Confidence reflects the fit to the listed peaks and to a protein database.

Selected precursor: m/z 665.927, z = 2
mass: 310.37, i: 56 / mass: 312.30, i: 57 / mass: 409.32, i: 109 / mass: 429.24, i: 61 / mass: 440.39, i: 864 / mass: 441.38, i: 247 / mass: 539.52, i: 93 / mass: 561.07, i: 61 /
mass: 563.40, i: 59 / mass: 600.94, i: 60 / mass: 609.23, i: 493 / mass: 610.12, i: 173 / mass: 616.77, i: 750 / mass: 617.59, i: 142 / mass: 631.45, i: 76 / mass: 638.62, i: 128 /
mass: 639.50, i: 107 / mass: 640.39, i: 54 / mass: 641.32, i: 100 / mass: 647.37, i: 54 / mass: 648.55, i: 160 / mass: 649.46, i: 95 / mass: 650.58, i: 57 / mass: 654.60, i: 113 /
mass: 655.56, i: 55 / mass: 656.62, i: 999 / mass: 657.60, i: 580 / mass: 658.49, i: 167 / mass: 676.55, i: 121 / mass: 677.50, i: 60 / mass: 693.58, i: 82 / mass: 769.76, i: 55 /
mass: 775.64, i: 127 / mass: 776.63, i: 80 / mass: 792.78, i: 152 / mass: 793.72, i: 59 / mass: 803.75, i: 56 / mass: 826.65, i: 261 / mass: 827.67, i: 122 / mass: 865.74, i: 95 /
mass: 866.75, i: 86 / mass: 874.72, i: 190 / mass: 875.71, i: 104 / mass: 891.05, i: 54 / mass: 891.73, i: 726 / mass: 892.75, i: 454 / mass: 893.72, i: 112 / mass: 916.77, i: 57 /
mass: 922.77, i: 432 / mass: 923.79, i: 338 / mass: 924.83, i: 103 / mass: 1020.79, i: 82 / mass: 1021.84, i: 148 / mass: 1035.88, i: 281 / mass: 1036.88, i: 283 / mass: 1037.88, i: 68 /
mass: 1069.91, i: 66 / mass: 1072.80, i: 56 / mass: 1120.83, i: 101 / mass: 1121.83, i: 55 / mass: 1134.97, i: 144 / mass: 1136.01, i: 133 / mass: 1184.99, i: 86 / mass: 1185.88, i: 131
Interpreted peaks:
mz,ion
440.39,y4
539.52,y5 +V
638.62,y6 +V
865.74,y8 +NL
922.77,y9 +G
1035.88,y10 +L
1134.97,y11 +V
616.77,y12^2 +P
409.32,b4
693.58,b7 +GNL
792.78,b8 +V
891.73,b9 +V
1184.99,b12 +PPV
563.40,b6-NH3
676.55,b7-NH3
775.64,b8-NH3
874.72,b9-NH3
656.62,precursor-H2O^2
441.38,y4 iso1
677.50,b7-NH3 iso1
776.63,b8-NH3 iso1
793.72,b8 iso1
875.71,b9-NH3 iso1
892.75,b9 iso1
Candidate: VPVLGNLVVPPVK - 0.99
Modifications: none; Monoisotopic mass: 1329.8384 Da; Explained intensity: 56%; Cleavages seen: 9 of 12; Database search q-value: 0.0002; Precursor neutral mass: 1329.839 Da; Stretches of unproven order: N6-L7, P10-V12

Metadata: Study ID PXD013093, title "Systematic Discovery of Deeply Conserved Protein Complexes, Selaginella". In terms of species, the sample is from Selaginella moellendorffii. Sample conditions: run type: fraction series; material: green tissue; extract: native protein extract, size exclusion chromatography; fraction: SEC fraction 05. Enzymatic digestion was performed using trypsin. Spectra from Orbitrap Fusion Lumos. Fragments were measured at unit resolution, so match them within 0.5 m/z.